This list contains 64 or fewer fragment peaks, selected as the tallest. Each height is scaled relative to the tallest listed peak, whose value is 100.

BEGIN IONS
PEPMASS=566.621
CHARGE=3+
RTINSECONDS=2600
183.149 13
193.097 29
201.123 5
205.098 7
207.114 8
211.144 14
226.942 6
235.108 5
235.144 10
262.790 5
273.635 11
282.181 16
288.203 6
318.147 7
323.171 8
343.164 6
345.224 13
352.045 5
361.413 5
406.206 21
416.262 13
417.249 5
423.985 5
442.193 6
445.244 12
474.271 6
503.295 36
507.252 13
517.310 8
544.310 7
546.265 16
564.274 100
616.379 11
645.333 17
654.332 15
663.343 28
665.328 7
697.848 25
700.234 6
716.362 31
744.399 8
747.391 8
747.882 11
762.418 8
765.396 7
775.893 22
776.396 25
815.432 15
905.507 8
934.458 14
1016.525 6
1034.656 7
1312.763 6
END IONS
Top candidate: GYPLAYVGDVVGTGSSR - very strong, 99%
Modified residues: none
Explained intensity: 51%
Backbone bonds with an ion: 8 of 16
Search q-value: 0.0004
Observed mass: 1696.841 Da
Residues the ladder does not order: G1-P3, L4-Y6, G8-D9, G14-R17
Annotated peaks:
y6	564.274
a2	193.097
y7	663.343
y4	406.206
y7-H2O	645.333
y6-H2O	546.265
int. PLA	282.181
int. PL	211.144
y10	934.458
y5	507.252
int. PL-CO	183.149
int. YPLA	445.244
y6-H2O^2	273.635
int. AY-CO	207.114
y8	762.418
y7-H2O^2	323.171
y8-H2O	744.399
b6	665.328
int. PLAYV	544.310
b3	318.147
int. AY	235.108

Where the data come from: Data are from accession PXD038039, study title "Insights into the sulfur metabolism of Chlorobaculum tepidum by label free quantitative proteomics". Species: Chlorobaculum tepidum TLS. Proteins were digested with trypsin. The technique used to fragment the peptides was HCD.